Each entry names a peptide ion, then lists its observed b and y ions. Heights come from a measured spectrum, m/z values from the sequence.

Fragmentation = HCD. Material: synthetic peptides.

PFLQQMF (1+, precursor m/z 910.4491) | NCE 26
166.09 | 70 y1
245.13 | 390 b2
358.21 | 380 b3
425.19 | 190 y3
486.27 | 789 b4
553.24 | 120 y4
614.33 | 999 b5
666.33 | 180 y5
745.37 | 809 b6

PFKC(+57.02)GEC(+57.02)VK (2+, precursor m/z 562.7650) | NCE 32
147.11 | 669 y1
245.13 | 360 b2
373.22 | 80 b3
406.21 | 170 y3
440.18 | 70 b7++
440.70 | 470 y7++
514.24 | 549 y8++
533.25 | 150 b4
535.25 | 60 y4
592.28 | 260 y5
752.31 | 999 y6
879.35 | 70 b7
880.40 | 899 y7
978.42 | 140 b8
1027.47 | 430 y8

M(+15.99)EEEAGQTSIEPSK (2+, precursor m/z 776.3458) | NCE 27
147.11 | 40 y1
234.14 | 60 y2
277.09 | 470 b2
331.20 | 999 y3
406.13 | 370 b3
460.24 | 310 y4
535.17 | 290 b4
573.32 | 70 y5
606.21 | 200 b5
638.31 | 10 y12++
660.36 | 180 y6
663.23 | 40 b6
761.40 | 250 y7
791.29 | 80 b7
889.46 | 90 y8
892.34 | 60 b8
946.48 | 609 y9
979.37 | 20 b9
1017.52 | 440 y10
1092.45 | 40 b10
1146.56 | 310 y11
1221.49 | 140 b11
1275.61 | 270 y12
1404.65 | 40 y13

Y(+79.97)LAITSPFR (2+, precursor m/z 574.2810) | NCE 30
175.12 | 40 y1
357.12 | 669 b2
419.24 | 140 y3
428.16 | 430 b3
506.27 | 260 y4
541.24 | 20 b4
607.32 | 999 y5
642.29 | 20 b5
720.40 | 559 y6
791.44 | 809 y7
904.53 | 20 y8

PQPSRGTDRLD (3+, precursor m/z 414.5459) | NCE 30
226.12 | 100 b2
403.23 | 30 y3
460.23 | 10 y8++
508.76 | 999 y9++
572.79 | 180 y10++
676.33 | 20 y6

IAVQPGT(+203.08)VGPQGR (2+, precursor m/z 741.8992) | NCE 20
185.13 | 110 b2
232.14 | 30 y2
284.20 | 200 b3
412.26 | 959 b4
457.25 | 40 y4
509.31 | 10 b5
514.27 | 190 y5
536.28 | 140 y9++
566.33 | 20 b6
600.30 | 330 y10++
613.34 | 60 y6
649.84 | 170 y11++
685.36 | 20 y12++
969.53 | 10 b8
974.49 | 20 y8
1071.54 | 999 y9
1199.60 | 70 y10

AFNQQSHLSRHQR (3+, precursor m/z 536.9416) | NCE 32
175.12 | 40 y1
219.11 | 110 b2
333.16 | 20 b3
342.19 | 30 y5++
398.73 | 40 y6++
440.24 | 20 y3
467.26 | 50 y7++
510.78 | 180 y8++
574.81 | 250 y9++
638.83 | 320 y10++
695.86 | 999 y11++
769.39 | 60 y12++

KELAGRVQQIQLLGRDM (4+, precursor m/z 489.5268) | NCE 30
150.06 | 50 y1
258.14 | 20 b2
265.09 | 20 y2
296.15 | 120 y5++
328.20 | 30 b6++
337.53 | 50 b9+++
352.69 | 20 y6++
371.23 | 30 b3
375.22 | 20 b10+++
377.73 | 20 b7++
417.91 | 30 b11+++
421.19 | 20 y3
441.76 | 200 b8++
442.27 | 100 b4
478.21 | 879 y4
505.79 | 999 b9++
562.33 | 609 b10++
591.29 | 639 y5
626.36 | 519 b11++
682.90 | 170 b12++
704.38 | 420 y6
832.43 | 90 y7
1010.57 | 10 b9

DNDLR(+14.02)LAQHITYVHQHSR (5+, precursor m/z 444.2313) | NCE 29
175.12 | 100 y1
200.11 | 80 y3++
230.08 | 130 b2
255.14 | 180 y6+++
262.15 | 170 y2
264.14 | 30 y4++
332.67 | 410 y5++
345.10 | 60 b3
382.20 | 230 y6++
399.21 | 450 y3
426.55 | 310 y10+++
463.73 | 280 y7++
492.92 | 150 y12+++
514.26 | 999 y8++
527.27 | 609 y4
530.61 | 160 y13+++
570.80 | 450 y9++
639.33 | 260 y10++
646.34 | 60 b11++
663.36 | 20 y16+++
664.33 | 370 y5
763.40 | 100 y6
926.46 | 60 y7
940.48 | 20 b8
1027.51 | 120 y8

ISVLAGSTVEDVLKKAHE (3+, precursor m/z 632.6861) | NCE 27
148.06 | 203 y1
201.12 | 189 b2
285.12 | 40 y2
300.19 | 135 b3
356.16 | 13 y3
413.28 | 54 b4
484.25 | 27 y4
484.31 | 54 b5
584.32 | 40 y10++
612.35 | 54 y5
634.85 | 40 y11++
678.36 | 67 y12++
706.87 | 635 y13++
725.43 | 67 y6
742.39 | 959 y14++
798.93 | 999 y15++
848.47 | 324 y16++
875.00 | 95 b17++
891.98 | 419 y17++
1068.57 | 27 y9

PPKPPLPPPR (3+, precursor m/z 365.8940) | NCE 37
175.12 | 380 y1
185.12 | 40 y3++
195.11 | 190 b2
210.63 | 150 b4++
233.64 | 150 y4++
259.16 | 150 b5++
272.17 | 260 y2
323.21 | 250 b3
369.22 | 599 y3
387.24 | 60 y7++
420.26 | 180 b4
466.28 | 999 y4
517.31 | 40 b5
579.36 | 40 y5
630.40 | 20 b6
676.41 | 70 y6
773.47 | 60 y7

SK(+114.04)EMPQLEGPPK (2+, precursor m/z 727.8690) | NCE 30
147.11 | 40 y1
244.17 | 50 y2
330.18 | 170 b2
341.22 | 170 y3
398.24 | 270 y4
459.22 | 200 b3
527.28 | 130 y5
590.26 | 150 b4
640.37 | 60 y6
684.35 | 40 y11++
768.43 | 30 y7
865.48 | 999 y8
996.52 | 360 y9
1057.50 | 50 b8
1114.52 | 40 b9
1125.56 | 529 y10

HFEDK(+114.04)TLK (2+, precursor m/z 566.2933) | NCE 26
147.11 | 230 y1
260.20 | 70 y2
285.13 | 519 b2
361.24 | 50 y3
414.18 | 40 b3
436.70 | 40 b6++
493.24 | 50 b7++
497.76 | 50 y7++
529.20 | 210 b4
603.38 | 230 y4
718.41 | 120 y5
771.34 | 50 b5
847.45 | 789 y6
872.39 | 120 b6
985.47 | 250 b7
994.52 | 999 y7